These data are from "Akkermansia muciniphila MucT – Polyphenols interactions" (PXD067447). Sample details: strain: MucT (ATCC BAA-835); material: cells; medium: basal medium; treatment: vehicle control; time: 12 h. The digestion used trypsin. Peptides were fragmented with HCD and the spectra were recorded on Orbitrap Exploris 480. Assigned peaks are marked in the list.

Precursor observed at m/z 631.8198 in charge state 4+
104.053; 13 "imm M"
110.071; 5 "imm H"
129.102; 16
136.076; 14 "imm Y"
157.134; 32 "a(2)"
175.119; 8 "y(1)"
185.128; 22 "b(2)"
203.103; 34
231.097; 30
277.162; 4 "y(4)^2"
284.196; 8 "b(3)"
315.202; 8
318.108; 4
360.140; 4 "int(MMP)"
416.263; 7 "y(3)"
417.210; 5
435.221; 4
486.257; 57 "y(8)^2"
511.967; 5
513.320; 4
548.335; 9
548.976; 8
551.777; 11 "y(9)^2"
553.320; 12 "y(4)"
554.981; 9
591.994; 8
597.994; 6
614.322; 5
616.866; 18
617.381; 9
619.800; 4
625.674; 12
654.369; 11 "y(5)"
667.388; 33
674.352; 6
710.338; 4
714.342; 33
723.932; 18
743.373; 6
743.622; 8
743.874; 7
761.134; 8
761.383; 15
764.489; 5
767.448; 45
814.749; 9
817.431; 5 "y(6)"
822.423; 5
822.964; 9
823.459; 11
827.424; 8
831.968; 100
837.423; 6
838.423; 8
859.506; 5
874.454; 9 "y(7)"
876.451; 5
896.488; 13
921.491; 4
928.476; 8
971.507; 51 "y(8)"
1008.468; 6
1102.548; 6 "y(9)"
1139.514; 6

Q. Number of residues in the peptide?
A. 22 residues.

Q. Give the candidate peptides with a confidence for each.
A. ALVMKAKEYADAMMPGYTHLQR
Certainty: high, 99%

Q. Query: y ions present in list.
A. y1, y3, y4, y5, y6, y7, y8 and y9.

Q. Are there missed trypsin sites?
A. Yes: after K5 and K7 (2 in all).

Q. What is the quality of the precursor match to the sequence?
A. +2.6 ppm, based on a calculated m/z of 631.8182.

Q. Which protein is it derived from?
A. Argininosuccinate lyase (argH, B2UQD9), residues 138 to 159.